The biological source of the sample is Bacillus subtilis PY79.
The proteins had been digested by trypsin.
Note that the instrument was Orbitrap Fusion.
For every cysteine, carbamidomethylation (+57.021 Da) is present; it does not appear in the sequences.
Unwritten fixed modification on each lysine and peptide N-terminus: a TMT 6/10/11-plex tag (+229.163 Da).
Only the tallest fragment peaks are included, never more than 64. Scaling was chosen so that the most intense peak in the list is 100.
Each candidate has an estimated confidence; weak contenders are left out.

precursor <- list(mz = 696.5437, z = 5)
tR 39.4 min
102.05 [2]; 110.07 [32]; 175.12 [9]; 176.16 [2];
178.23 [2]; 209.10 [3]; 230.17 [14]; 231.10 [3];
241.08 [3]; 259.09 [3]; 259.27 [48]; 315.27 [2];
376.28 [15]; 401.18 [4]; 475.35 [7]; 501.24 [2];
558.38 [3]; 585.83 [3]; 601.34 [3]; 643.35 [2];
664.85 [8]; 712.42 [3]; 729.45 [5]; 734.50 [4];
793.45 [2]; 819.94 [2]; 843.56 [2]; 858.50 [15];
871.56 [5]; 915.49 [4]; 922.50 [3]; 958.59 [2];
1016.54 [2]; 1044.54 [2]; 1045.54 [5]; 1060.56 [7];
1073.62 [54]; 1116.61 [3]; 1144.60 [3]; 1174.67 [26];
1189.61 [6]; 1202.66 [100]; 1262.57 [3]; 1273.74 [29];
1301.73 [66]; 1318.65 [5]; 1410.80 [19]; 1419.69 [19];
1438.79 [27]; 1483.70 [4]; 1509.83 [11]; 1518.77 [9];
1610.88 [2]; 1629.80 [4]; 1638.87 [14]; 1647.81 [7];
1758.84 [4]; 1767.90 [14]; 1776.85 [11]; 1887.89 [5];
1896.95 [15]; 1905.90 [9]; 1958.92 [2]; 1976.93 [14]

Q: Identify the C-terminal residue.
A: Residue: arginine (R).

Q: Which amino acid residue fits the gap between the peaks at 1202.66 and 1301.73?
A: Peak-to-peak difference 99.07; matches valine (V), residue mass 99.07.

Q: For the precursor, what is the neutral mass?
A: (m/z − 1.00728) × 5 = 3477.682 Da.

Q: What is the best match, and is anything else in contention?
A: FKHSDEVHAEEEVTEESDKM[Oxidation]QDR (prob. 99%)

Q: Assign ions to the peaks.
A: 175.12: y1, 922.50: y5, 1483.70: y10, 734.50: b2, 871.56: b3, 958.59: b4, 1073.62: b5, 1202.66: b6, 1301.73: b7, 1438.79: b8, 1509.83: b9, 1638.87: b10, 819.94: b10^2+, 1767.90: b11, 1896.95: b12, 401.18: y3-NH3, 501.24: y4-CH4SO, 858.50: y5-CH4SO, 1060.56: y7-CH4SO, 1189.61: y8-CH4SO, 1318.65: y9-CH4SO, 1419.69: y10-CH4SO, 1518.77: y11-CH4SO, 1647.81: y12-CH4SO, 1776.85: y13-CH4SO, 1905.90: y14-CH4SO, 1976.93: y15-CH4SO, 843.56: a3, 1174.67: a6, 1273.74: a7, 1410.80: a8, 1610.88: a10, 209.10: internal HA, 231.10: internal TE, 241.08: internal EE-H2O, 259.09: internal EE, 102.05: imm E, 110.07: imm H, 230.17: tag ion